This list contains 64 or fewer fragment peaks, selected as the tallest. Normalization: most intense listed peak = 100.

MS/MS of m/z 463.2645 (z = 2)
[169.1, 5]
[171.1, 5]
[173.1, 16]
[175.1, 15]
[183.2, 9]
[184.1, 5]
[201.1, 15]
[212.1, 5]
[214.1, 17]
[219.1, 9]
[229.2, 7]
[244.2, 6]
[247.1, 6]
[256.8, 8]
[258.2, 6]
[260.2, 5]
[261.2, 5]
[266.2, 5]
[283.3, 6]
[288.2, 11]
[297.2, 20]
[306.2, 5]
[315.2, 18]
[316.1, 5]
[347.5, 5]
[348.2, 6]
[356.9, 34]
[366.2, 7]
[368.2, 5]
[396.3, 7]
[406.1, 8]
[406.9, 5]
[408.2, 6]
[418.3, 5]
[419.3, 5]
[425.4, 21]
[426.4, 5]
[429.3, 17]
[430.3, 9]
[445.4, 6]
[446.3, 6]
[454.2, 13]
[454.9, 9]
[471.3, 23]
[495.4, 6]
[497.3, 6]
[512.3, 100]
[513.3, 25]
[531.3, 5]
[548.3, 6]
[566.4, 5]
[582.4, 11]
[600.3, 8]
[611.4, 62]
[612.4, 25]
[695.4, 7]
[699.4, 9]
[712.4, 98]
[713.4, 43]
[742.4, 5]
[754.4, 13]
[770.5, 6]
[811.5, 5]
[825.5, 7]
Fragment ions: y1 +R = 175.1 | y2 +L = 288.2 | y3 +H = 425.4 | y4 +S = 512.3 | y4^2 = 256.8 | y5 +V = 611.4 | y6 +T = 712.4 | y6^2 = 356.9 | y7 +V = 811.5 | b3 +GGV = 214.1 | b4 +T = 315.2 | y4-NH3 = 495.4 | y6-NH3 = 695.4 | b4-H2O = 297.2 | b5-H2O = 396.3 | prec-H2O^2 = 454.2 | y3 M+1 = 426.4 | y4 M+1 = 513.3 | y5 M+1 = 612.4 | y6 M+1 = 713.4
Match: GGVTVSHLR, very strong
Formula: C39H68N14O12 | Theoretical neutral mass: 924.5141 Da | Precursor mass error: +0.4 ppm | Neutral mass: 924.514 Da | Specificity: one end was not made by the enzyme

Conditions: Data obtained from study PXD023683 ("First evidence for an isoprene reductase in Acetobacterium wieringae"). Sample conditions: organism: enrichment culture (Acetobacterium wieringae and Comamonas sp.); material: cells; medium: H2/bicarbonate minimal medium; treatment: no isoprene; time: 10 days. Cleaved with trypsin. Spectra were recorded on Orbitrap Fusion Lumos using HCD fragmentation. Low-resolution MS/MS; allow 0.5 m/z on fragment masses.